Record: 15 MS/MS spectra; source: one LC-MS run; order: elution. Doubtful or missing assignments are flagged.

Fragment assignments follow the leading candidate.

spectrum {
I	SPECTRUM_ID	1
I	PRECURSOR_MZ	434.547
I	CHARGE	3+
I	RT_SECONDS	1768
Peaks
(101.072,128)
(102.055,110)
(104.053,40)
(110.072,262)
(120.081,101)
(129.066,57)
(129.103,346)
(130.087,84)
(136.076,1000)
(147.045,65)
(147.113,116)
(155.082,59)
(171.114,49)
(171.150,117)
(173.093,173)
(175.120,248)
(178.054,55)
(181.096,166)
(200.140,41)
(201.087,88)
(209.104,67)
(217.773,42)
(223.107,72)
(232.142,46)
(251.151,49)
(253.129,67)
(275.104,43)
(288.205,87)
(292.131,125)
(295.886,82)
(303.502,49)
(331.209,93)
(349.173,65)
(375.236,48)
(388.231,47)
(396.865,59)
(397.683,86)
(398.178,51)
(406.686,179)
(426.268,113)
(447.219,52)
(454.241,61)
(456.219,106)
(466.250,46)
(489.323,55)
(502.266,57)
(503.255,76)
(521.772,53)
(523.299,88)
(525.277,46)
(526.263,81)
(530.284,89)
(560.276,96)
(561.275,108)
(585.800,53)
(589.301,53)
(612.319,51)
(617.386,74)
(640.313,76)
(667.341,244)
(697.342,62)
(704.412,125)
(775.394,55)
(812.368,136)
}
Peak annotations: 175.120 [y1 +R], 232.142 [y2 +G], 331.209 [y3 +V], 560.276 [y5 +ND], 697.342 [y6 +H], 349.173 [y6++], 812.368 [y7 +N[Deamidated]], 406.686 [y7++], 456.219 [y8++ +V], 292.131 [b2 +YQ], 397.683 [y7-H2O++], 398.178 [y7-NH3++], 447.219 [y8-H2O++], 561.275 [y10-NH3++], 275.104 [b2-NH3], 101.072 [Imm-Q], 110.072 [Imm-H], 136.076 [Imm-Y]
Shortlist:
#1 YQVVN[Deamidated]HNDVGR, confident, 99%

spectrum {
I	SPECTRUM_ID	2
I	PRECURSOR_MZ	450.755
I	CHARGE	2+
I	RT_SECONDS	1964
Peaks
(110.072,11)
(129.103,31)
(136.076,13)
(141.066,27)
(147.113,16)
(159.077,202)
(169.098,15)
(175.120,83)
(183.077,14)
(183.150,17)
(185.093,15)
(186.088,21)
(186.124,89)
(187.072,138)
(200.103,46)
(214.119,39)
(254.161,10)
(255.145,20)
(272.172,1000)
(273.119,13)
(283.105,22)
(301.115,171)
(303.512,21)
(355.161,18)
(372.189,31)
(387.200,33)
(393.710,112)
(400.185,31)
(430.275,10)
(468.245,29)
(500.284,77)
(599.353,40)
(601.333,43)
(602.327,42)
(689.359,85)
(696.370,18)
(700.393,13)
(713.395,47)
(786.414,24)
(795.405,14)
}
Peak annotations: 175.120 [y1 +R], 387.200 [y3 +PD], 500.284 [y4 +L], 601.333 [y5 +T], 200.103 [b2 +QA], 273.119 [y2-NH3], 183.077 [b2-NH3]
Shortlist:
#1 QAVTLPDR via the M+1 peak, possible, 45%
#2 QAVTLDPR via the M+1 peak, possible, 40%
The order of two neighbouring residues is in doubt.

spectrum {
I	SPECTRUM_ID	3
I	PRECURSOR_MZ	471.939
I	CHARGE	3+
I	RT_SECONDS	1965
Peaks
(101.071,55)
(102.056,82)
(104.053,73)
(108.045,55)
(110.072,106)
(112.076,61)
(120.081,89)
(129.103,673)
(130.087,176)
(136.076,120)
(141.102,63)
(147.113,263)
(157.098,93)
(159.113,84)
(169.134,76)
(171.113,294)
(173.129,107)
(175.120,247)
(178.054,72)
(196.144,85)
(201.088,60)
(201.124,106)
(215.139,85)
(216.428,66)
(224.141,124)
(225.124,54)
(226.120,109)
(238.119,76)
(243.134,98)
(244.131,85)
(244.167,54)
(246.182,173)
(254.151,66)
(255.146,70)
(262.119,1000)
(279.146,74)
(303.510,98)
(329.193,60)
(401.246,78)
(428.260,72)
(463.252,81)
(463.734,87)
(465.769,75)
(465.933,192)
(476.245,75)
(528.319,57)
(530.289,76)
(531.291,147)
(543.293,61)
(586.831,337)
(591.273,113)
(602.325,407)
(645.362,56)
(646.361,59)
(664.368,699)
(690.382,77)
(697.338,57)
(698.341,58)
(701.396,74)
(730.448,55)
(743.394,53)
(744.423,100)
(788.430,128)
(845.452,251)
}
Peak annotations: 147.113 [y1 +K], 246.182 [y2 +V], 730.448 [y7], 401.246 [y8++ +A], 465.769 [y9++ +E], 530.289 [y10++ +E], 586.831 [y11++ +L], 129.103 [y1-H2O], 130.087 [y1-NH3], 224.141 [b2-H2O], 225.124 [b2-NH3], 465.933 [precursor-H2O+++], 102.056 [Imm-E]
Shortlist:
#1 [Acetyl]-AKLEEAGAKVEVK, probable, 85%

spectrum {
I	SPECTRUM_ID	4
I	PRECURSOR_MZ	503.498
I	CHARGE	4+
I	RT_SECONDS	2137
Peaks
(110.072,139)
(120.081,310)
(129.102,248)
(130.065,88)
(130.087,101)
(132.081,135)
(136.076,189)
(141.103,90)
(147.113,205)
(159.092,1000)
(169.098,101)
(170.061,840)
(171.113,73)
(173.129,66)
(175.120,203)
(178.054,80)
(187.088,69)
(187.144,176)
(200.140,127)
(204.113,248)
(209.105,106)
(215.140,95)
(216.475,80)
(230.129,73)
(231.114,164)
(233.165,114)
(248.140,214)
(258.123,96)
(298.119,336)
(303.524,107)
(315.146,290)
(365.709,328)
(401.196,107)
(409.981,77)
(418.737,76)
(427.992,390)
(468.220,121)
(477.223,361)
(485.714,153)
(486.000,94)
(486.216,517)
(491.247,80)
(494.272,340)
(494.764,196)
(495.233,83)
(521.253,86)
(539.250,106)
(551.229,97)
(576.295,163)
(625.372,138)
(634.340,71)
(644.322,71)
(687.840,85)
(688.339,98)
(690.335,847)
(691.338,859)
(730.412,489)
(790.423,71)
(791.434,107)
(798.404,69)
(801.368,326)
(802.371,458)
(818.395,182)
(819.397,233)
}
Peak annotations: 147.113 [y1 +K], 798.404 [y7], 521.253 [y9++ +NE], 644.322 [y11++ +FV], 687.840 [y12++ +S], 491.247 [y13+++ +P], 169.098 [b2 +AP], 539.250 [b6], 129.102 [y1-H2O], 130.087 [y1-NH3], 141.103 [a2], 110.072 [Imm-H], 120.081 [Imm-F], 688.339 [y12++ 13C]
Shortlist:
#1 APSPDAPSFVNEGDKVHDK via the M+1 peak, probable, 90%

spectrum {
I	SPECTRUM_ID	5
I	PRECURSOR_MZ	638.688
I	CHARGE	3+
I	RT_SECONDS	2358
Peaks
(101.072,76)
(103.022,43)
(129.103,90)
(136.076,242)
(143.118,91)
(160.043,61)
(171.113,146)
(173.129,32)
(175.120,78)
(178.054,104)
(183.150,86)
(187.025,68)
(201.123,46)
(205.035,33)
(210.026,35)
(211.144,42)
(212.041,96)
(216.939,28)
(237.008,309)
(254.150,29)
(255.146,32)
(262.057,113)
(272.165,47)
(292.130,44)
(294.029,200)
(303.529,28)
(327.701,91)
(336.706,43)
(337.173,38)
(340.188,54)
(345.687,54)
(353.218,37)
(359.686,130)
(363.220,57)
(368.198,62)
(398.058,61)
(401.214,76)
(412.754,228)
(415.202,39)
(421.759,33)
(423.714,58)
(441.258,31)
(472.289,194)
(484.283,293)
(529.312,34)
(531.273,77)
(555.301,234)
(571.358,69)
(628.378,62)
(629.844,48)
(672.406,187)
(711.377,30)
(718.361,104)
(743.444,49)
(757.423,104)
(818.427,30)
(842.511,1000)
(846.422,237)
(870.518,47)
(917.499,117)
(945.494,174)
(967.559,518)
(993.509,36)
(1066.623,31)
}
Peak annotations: 175.120 [y1 +R], 401.214 [y3 +PE], 529.312 [y4 +K], 628.378 [y5 +V], 757.423 [y6 +E], 967.559 [y8 +PI], 484.283 [y8++], 1066.623 [y9 +V], 441.258 [b5], 555.301 [b6 +N], 718.361 [b7 +Y], 359.686 [b7++], 846.422 [b8 +Q], 423.714 [b8++], 945.494 [b9 +V], 415.202 [b8-NH3++], 818.427 [a8], 917.499 [a9], 340.188 [internal PIE], 101.072 [Imm-Q], 136.076 [Imm-Y]
Shortlist:
#1 RVGGANYQVPIEVKPER via the M+2 peak, confident, 99%

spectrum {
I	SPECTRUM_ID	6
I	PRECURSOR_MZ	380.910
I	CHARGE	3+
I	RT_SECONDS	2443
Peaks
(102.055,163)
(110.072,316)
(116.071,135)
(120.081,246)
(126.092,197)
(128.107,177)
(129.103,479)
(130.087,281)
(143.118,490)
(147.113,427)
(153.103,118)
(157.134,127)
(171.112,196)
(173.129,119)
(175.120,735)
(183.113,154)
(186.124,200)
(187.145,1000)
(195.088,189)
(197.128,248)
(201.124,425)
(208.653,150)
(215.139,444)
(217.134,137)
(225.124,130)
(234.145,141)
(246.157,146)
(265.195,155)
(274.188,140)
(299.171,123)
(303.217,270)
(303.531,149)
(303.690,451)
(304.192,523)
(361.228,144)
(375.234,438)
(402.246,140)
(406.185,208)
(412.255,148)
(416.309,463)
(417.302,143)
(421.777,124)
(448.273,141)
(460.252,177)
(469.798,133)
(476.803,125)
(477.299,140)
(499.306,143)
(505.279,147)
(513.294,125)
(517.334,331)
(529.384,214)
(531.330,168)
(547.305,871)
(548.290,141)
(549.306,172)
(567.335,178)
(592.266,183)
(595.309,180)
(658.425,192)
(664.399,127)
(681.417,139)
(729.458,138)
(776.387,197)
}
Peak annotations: 175.120 [y1 +R], 303.217 [y2 +K], 208.653 [y3++ +L], 529.384 [y4 +I], 265.195 [y4++], 658.425 [y5 +E], 729.458 [y6 +A], 421.777 [y7++ +I], 171.112 [b1 +[Acetyl]-K], 299.171 [b2 +Q], 412.255 [b3 +I], 476.803 [y8-H2O++], 595.309 [b5-NH3], 143.118 [a1], 375.234 [precursor-NH3+++], 102.055 [Imm-E]
Shortlist:
#1 [Acetyl]-KQIAEILKR, likely, 75%

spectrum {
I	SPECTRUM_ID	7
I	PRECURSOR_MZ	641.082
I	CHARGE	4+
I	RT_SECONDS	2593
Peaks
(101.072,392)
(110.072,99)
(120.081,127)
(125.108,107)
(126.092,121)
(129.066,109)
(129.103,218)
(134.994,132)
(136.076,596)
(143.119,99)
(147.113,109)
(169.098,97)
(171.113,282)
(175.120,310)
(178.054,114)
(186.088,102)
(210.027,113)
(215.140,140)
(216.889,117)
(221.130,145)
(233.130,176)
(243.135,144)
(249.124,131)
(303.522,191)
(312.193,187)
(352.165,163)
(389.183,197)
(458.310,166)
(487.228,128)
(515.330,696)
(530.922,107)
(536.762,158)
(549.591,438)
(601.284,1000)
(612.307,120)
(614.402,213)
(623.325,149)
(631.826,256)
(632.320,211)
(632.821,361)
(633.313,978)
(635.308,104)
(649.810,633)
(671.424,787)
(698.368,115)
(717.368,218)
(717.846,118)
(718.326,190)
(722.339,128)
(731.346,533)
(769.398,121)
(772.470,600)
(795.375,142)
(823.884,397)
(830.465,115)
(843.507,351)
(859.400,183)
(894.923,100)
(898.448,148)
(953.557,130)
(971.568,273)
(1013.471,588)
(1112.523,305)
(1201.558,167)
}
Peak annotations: 175.120 [y1 +R], 458.310 [y4 +GII], 515.330 [y5 +G], 614.402 [y6 +V], 671.424 [y7 +G], 772.470 [y8 +T], 843.507 [y9 +A], 971.568 [y11 +GA], 243.135 [b2 +IE], 718.326 [b6], 487.228 [b9++ +PSA], 536.762 [b10++ +V], 1201.558 [b11 +E], 601.284 [b11++], 649.810 [b12++ +P], 731.346 [b13++ +Y], 795.375 [b14++ +Q], 823.884 [b15++ +G], 549.591 [b15+++], 859.400 [b16++ +A], 894.923 [b17++ +A], 953.557 [y11-H2O], 623.325 [y13-NH3++], 722.339 [b13-H2O++], 215.140 [a2], 129.066 [internal GA], 143.119 [internal AV-CO], 171.113 [internal AV], 186.088 [internal QG], 389.183 [internal PYQ], 101.072 [Imm-Q], 110.072 [Imm-H], 136.076 [Imm-Y]
Shortlist:
#1 IESHNHPSAVEPYQGAATGVGGIIR via the M+1 peak, confident, 99%

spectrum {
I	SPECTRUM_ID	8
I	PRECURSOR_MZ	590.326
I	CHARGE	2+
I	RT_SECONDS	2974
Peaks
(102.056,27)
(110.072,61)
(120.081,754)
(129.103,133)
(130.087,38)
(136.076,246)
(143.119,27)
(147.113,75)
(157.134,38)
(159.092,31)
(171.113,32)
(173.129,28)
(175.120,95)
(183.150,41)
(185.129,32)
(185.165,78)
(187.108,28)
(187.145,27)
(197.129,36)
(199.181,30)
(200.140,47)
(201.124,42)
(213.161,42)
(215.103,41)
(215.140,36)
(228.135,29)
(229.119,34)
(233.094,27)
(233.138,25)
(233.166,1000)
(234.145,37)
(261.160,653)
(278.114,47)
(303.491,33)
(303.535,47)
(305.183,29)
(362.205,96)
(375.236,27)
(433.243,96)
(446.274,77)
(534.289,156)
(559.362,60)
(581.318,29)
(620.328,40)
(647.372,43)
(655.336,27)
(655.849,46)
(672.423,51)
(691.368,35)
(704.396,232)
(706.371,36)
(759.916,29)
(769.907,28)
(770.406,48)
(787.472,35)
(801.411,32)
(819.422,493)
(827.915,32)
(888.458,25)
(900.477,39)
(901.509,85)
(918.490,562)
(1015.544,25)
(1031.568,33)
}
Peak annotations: 147.113 [y1 +K], 234.145 [y2 +S], 305.183 [y3 +A], 362.205 [y4 +G], 433.243 [y5 +A], 534.289 [y6 +T], 647.372 [y7 +L], 704.396 [y8 +G], 819.422 [y9 +D], 918.490 [y10 +V], 1031.568 [y11 +L], 261.160 [b2 +FL], 129.103 [y1-H2O], 130.087 [y1-NH3], 801.411 [y9-H2O], 900.477 [y10-H2O], 233.166 [a2], 581.318 [precursor-NH3++], 143.119 [internal GL-CO], 171.113 [internal GL], 185.165 [internal LV-CO], 187.108 [internal VD-CO], 187.145 [internal LT-CO], 197.129 [internal LT-H2O], 213.161 [internal LV], 215.103 [internal VD], 215.140 [internal LT], 120.081 [Imm-F]
Shortlist:
#1 FLVDGLTAGASK via the M+1 peak, confident, 99%

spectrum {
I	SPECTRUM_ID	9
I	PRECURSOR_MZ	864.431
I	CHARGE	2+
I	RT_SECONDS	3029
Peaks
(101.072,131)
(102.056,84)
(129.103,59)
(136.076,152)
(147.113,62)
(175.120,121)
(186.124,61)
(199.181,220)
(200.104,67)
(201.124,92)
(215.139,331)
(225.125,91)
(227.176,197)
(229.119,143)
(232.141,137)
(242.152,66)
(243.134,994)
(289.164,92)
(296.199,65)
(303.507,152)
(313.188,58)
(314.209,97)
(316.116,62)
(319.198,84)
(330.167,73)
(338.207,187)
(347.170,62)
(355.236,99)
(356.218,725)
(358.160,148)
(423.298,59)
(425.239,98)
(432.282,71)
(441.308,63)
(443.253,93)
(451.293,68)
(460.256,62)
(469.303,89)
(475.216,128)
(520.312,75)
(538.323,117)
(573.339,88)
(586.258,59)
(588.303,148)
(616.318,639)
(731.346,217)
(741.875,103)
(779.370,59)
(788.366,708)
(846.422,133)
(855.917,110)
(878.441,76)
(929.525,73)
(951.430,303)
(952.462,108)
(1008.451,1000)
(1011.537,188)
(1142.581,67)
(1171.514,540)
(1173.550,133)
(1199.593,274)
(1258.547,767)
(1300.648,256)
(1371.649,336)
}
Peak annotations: 175.120 [y1 +R], 289.164 [y2 +N], 616.318 [y7], 731.346 [y8 +D], 788.366 [y9 +G], 951.430 [y10 +Y], 1008.451 [y11 +G], 1171.514 [y12 +Y], 586.258 [y12++], 1258.547 [y13 +S], 243.134 [b2 +EL], 356.218 [b3 +L], 469.303 [b4 +L], 225.125 [b2-H2O], 338.207 [b3-H2O], 451.293 [b4-H2O], 538.323 [b5-H2O], 102.056 [a1], 215.139 [a2], 441.308 [a4], 199.181 [internal LL-CO], 201.124 [internal LS], 227.176 [internal LL], 296.199 [internal LLS-H2O], 314.209 [internal LLS], 136.076 [Imm-Y]
Shortlist:
#1 ELLLSYGYGDGGGGVNR via the M+1 peak, confident, 99%

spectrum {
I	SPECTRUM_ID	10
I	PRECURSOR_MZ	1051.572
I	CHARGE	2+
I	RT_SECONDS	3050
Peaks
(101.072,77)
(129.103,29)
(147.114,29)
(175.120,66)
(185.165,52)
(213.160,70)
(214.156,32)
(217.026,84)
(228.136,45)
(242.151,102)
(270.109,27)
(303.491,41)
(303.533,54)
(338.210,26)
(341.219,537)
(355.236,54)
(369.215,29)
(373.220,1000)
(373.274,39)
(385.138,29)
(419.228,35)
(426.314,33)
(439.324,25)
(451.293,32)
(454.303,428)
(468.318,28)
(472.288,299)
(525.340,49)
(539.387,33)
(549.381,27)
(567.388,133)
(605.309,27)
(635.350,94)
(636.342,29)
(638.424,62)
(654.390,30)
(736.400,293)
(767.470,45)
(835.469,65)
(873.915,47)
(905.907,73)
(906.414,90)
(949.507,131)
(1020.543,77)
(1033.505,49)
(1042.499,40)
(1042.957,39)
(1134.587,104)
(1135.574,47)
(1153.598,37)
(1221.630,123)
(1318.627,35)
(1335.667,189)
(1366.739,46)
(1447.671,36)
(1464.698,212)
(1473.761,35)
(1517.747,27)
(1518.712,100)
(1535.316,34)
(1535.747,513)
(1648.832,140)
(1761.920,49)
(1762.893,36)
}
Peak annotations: no ion series assigned
Shortlist: unknown

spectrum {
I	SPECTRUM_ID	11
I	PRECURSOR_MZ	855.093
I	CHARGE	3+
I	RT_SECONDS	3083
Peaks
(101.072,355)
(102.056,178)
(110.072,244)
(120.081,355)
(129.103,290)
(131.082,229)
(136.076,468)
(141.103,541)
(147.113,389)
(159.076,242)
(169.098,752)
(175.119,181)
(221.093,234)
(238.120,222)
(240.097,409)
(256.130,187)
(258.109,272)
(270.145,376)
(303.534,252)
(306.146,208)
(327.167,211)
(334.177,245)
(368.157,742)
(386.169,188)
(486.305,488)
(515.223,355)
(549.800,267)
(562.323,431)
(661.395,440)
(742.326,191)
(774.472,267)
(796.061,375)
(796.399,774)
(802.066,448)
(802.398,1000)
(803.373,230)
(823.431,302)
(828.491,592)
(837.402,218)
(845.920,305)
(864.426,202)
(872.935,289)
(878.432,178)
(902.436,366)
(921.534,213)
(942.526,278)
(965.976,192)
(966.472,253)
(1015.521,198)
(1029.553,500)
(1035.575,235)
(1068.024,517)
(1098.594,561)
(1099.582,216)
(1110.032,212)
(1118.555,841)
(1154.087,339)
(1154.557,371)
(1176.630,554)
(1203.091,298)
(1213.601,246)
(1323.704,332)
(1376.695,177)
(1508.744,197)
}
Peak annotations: 147.113 [y1 +K], 1508.744 [y13], 872.935 [y15++ +VH], 965.976 [y17++ +AD], 1068.024 [y19++ +GF], 1118.555 [y20++ +T], 1154.087 [y21++ +A], 802.066 [y22+++ +P], 159.076 [b2 +AS], 256.130 [b3 +P], 327.167 [b4 +A], 129.103 [y1-H2O], 1176.630 [y10-NH3], 864.426 [y15-NH3++], 1110.032 [y20-NH3++], 238.120 [b3-H2O], 131.082 [a2], 270.145 [internal PAT], 306.146 [internal TGF], 101.072 [Imm-Q], 102.056 [Imm-E], 110.072 [Imm-H], 120.081 [Imm-F], 136.076 [Imm-Y], 802.398 [y22+++ 13C], 966.472 [y17++ 13C]
Shortlist:
#1 ASPATGFADVHADEQNYIVTQSLK via the M+1 peak, probable, 90%

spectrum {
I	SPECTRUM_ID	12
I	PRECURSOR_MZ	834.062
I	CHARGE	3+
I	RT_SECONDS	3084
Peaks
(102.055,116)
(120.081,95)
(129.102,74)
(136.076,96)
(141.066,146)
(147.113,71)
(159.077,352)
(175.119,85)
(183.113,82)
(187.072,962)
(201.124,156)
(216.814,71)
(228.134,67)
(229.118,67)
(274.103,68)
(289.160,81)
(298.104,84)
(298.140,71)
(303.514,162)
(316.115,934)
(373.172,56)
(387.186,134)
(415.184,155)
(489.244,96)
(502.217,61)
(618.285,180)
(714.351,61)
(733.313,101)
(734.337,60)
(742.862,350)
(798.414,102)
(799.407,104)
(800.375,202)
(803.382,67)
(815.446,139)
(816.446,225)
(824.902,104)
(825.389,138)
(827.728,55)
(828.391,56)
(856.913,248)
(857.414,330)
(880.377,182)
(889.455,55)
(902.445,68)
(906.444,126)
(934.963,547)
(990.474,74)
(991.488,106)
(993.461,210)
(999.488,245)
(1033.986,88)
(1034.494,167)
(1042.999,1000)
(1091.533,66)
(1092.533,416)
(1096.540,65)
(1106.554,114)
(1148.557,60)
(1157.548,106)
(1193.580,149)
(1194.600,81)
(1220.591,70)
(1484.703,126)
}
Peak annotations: 175.119 [y1 +R], 289.160 [y2 +N], 489.244 [y4 +AE], 618.285 [y5 +E], 733.313 [y6 +D], 880.377 [y7 +F], 993.461 [y8 +I], 1106.554 [y9 +I], 1193.580 [y10 +S], 714.351 [y12++ +PH], 1484.703 [y13 +G], 742.862 [y13++], 800.375 [y14++ +D], 856.913 [y15++ +I], 906.444 [y16++ +V], 934.963 [y17++ +G], 999.488 [y18++ +E], 1042.999 [y19++ +S], 1092.533 [y20++ +V], 187.072 [b2 +GE], 316.115 [b3 +E], 415.184 [b4 +V], 502.217 [b5 +S], 990.474 [y18-H2O++], 1033.986 [y19-H2O++], 1034.494 [y19-NH3++], 298.104 [b3-H2O], 159.077 [a2], 387.186 [a4], 827.728 [precursor-H2O+++], 183.113 [internal SI-H2O], 201.124 [internal SI], 229.118 [internal EV], 274.103 [internal SEG], 373.172 [internal VSEG], 102.055 [Imm-E], 120.081 [Imm-F], 857.414 [y15++ 13C]
Shortlist:
#1 GEEVSEGVIDGPHSIIFDEAENR via the M+1 peak, confident, 99%

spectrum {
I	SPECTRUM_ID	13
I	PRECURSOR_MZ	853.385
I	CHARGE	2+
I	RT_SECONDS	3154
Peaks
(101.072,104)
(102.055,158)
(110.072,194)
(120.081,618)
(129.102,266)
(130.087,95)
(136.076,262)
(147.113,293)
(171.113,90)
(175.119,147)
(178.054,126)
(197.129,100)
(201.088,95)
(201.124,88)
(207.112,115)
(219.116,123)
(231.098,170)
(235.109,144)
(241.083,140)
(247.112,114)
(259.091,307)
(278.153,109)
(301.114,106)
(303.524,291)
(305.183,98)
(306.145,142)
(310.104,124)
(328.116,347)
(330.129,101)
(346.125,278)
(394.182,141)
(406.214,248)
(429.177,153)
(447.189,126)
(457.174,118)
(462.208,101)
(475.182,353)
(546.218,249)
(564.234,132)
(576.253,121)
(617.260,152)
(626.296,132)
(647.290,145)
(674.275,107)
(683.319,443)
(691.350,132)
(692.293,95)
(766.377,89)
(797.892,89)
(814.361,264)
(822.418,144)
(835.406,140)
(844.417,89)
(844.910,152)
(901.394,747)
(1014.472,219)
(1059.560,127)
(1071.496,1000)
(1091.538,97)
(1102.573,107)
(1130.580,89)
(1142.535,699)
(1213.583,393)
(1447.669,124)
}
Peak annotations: 147.113 [y1 +K], 278.153 [y2 +M], 406.214 [y4 +GA], 626.296 [y6 +GY], 683.319 [y7 +G], 814.361 [y8 +M], 901.394 [y9 +S], 1014.472 [y10 +L], 1071.496 [y11 +G], 1142.535 [y12 +A], 1213.583 [y13 +A], 1447.669 [y15 +SF], 259.091 [b2 +ED[Methyl]], 346.125 [b3 +S], 564.234 [b5 +FA], 692.293 [b7 +AG], 129.102 [y1-H2O], 130.087 [y1-NH3], 241.083 [b2-H2O], 328.116 [b3-H2O], 475.182 [b4-H2O], 546.218 [b5-H2O], 617.260 [b6-H2O], 674.275 [b7-H2O], 102.055 [a1], 231.098 [a2], 171.113 [internal GL], 201.124 [internal LS], 207.112 [internal SF-CO], 235.109 [internal SF], 306.145 [internal SFA], 120.081 [Imm-F], 136.076 [Imm-Y]
Shortlist:
#1 ED[Methyl]SFAAGLSMGGYGAMK, possible, 55%
#2 E[Methyl]DSFAAGLSMGGYGAMK, unlikely, 30%
The site of the modification is ambiguous.

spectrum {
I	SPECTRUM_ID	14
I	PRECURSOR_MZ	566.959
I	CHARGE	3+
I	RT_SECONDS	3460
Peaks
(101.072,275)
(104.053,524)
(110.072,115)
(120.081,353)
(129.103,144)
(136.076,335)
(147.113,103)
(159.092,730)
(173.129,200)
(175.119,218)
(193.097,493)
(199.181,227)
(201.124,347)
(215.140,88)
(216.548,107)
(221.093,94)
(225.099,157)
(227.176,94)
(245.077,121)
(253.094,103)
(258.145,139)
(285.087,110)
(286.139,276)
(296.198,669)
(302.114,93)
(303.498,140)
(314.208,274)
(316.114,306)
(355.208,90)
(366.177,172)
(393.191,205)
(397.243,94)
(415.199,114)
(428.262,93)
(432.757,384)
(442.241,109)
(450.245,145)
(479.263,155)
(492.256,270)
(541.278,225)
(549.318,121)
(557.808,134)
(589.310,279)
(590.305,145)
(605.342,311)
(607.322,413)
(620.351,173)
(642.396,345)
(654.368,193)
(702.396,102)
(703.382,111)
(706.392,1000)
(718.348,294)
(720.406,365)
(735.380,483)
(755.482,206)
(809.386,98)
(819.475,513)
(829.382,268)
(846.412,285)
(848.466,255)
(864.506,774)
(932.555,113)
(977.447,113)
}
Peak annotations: 147.113 [y1 +K], 355.208 [y3 +HA], 442.241 [y4 +S], 589.310 [y5 +F], 718.348 [y6 +E], 846.412 [y7 +Q], 977.447 [y8 +M], 253.094 [b2 +DH], 366.177 [b3 +L], 479.263 [b4 +L], 607.322 [b5 +Q], 720.406 [b6 +L], 129.103 [y1-H2O], 201.124 [y2-NH3], 829.382 [y7-NH3], 415.199 [y7-NH3++], 702.396 [b6-H2O], 703.382 [b6-NH3], 225.099 [a2], 101.072 [Imm-Q], 104.053 [Imm-M], 110.072 [Imm-H], 120.081 [Imm-F]
Shortlist:
#1 DHLLQLMQEFSHAK via the M+2 peak, confident, 99%

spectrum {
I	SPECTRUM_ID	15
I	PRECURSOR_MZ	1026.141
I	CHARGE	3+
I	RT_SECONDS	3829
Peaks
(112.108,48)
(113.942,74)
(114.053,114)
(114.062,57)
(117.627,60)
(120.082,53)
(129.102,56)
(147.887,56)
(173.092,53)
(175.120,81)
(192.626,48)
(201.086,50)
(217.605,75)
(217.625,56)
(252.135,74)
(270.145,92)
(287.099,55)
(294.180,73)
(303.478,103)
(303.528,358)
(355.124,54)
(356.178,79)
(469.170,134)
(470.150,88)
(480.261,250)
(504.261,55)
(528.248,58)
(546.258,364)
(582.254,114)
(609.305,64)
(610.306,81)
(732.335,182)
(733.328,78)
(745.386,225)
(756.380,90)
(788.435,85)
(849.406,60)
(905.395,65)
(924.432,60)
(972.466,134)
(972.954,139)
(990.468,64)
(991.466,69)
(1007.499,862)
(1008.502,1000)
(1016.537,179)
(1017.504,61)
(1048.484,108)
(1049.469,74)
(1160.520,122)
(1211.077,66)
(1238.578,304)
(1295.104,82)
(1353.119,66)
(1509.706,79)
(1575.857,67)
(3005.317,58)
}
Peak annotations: 745.386 [y6], 991.466 [y8 +MD], 1048.484 [y9 +G], 1509.706 [y12 +FWQ], 972.466 [y16++], 1160.520 [y19++ +NFD], 1238.578 [y21++ +GV], 1295.104 [y22++ +I], 201.086 [b2 +EA], 129.102 [y1-H2O], 355.124 [b4-H2O], 469.170 [b5-H2O], 470.150 [b5-NH3], 582.254 [b6-H2O], 173.092 [a2], 287.099 [internal GDN], 120.082 [Imm-F]
Shortlist:
#1 EAGDNIGVNFDPSHLFWQGMDPIEC[Carbamidomethyl]VK via the M+1 peak, probable, 90%

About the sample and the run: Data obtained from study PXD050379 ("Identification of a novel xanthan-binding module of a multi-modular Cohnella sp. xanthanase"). Organism of origin: Cohnella sp. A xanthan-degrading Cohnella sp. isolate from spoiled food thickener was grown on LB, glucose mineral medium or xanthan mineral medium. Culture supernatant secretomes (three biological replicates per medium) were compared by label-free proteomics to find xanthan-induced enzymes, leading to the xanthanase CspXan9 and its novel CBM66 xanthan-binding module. Sample details: strain: 56 VKM B-36720; genome: JAZDQE000000000; material: culture supernatant (secretome); extract: in-gel tryptic digest. The proteins were cleaved with trypsin. Spectra from Q Exactive HF, fragmentation method HCD.